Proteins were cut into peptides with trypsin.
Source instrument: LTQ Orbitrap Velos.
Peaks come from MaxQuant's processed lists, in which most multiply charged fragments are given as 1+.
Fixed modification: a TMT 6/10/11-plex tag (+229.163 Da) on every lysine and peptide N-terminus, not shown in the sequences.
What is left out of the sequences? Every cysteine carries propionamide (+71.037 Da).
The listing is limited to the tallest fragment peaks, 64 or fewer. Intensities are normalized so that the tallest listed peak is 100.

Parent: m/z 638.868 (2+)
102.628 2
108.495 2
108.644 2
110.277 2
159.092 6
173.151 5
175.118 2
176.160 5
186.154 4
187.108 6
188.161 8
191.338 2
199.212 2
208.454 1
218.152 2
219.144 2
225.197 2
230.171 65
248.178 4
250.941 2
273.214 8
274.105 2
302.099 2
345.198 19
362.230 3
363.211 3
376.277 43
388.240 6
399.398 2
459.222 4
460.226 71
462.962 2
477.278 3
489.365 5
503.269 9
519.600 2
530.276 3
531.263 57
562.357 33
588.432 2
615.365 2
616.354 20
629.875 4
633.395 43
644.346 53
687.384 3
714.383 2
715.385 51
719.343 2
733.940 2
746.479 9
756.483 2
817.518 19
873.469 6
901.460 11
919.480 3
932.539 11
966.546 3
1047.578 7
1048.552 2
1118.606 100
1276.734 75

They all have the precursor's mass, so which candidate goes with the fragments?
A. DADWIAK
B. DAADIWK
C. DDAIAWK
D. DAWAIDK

C: DDAIAWK.

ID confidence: very high
Annotated peaks: 1276.734 is precursor | 460.226 is b2 | 230.171 is whole tag | 531.263 is b3 | 644.346 is b4 | 715.385 is b5 | 633.395 is y3 | 376.277 is y1 | 562.357 is y2 | 616.354 is a4 | 817.518 is y5 | 345.198 is b1 | 932.539 is y6 | 901.460 is b6 | 746.479 is y4 | 503.269 is a3 | 159.092 is immonium W | 873.469 is a6